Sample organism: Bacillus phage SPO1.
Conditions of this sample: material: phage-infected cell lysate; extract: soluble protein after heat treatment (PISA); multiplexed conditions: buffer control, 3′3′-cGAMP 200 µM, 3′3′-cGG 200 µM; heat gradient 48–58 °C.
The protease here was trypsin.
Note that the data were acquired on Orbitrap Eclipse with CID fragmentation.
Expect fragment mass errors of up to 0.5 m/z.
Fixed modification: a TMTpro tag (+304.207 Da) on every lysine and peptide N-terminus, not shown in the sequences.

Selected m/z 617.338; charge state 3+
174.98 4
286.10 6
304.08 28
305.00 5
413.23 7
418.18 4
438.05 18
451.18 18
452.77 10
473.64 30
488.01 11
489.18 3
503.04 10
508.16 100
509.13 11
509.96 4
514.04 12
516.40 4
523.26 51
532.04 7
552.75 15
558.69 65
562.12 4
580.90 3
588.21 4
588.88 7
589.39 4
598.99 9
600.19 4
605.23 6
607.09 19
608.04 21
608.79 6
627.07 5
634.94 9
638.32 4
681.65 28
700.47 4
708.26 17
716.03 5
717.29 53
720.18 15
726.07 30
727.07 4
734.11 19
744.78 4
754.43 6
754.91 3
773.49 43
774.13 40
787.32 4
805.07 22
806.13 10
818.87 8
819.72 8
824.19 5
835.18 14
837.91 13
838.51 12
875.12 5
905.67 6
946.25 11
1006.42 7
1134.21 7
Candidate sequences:
- IAEEAGAVAVM(ox)ALER, secure
PTMs: oxidation on M11
Molecular formula: C73[13C]7H137N19[15N]2O26S
Monoisotopic mass: 1848.9940 Da
Share of listed intensity explained: 51%
Cleavages seen: 9 of 14
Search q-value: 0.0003
Neutral mass: 1848.992 Da
Interpreted peaks:
ion	m/z
y1	174.98
y2	304.08
b1	418.18
b6 2+	438.05
y8 2+	452.77
b7 2+	473.64
y4	488.01
b8-H2O 2+	514.04
b8 2+	523.26
b9 2+	558.69
b10 2+ or y12-NH3 2+	608.04
b11 2+ or y13 2+	681.65
b12-H2O 2+ or y14-NH3 2+	708.26
b12 2+	717.29
y6	734.11
b13 2+	773.49
y7	805.07
y7 isotope	806.13
b14 2+	838.51
b6	875.12
b7	946.25